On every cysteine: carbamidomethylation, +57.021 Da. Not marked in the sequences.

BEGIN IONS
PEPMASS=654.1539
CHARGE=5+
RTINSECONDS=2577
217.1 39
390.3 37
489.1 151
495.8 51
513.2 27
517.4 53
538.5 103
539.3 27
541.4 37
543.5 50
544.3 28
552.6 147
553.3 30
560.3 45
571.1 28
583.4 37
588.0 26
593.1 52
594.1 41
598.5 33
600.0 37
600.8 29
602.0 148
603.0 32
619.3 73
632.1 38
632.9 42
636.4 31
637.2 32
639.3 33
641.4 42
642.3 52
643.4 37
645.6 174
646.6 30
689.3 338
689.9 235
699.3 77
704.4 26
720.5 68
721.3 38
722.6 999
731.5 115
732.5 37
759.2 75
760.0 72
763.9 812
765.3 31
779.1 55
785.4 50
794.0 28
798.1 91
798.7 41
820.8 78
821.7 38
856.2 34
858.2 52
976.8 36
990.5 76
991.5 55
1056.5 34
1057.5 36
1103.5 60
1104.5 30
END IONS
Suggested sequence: SEEETKTAGGIVLPGSAAEKPNRGEVVAVGTGR (confidence 99%)
Mods: none
Chemical formula: C137H232N42O50
Intensity explained: 45%
Neutral mass: 3265.733 Da
Residues whose order the peaks leave open: S1-E2, E3-K6, T7-A8, P14-S16, A17-V27, G30-R33
Peak labels: b2 (217.1), y4 (390.3), y5 (489.1), b11 2+ (552.6), y6 (560.3), b12 2+ (602.0), y7-H2O (641.4), y20-H2O 3+ (645.6), y21 3+ (689.3), b6 (704.4), y22 3+ (722.6), y25 3+ (798.1), y17 2+ (856.2), y20 2+ (976.8), b10 (990.5), b10 iso1 (991.5), b11 (1103.5), b11 iso1 (1104.5)

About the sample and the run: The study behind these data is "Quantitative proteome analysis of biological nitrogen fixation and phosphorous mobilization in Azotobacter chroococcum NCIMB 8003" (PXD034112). The proteins had been digested by trypsin. Instrument: Orbitrap Fusion; fragmentation: CID. Fragments were measured at unit resolution, so match them within 0.5 m/z.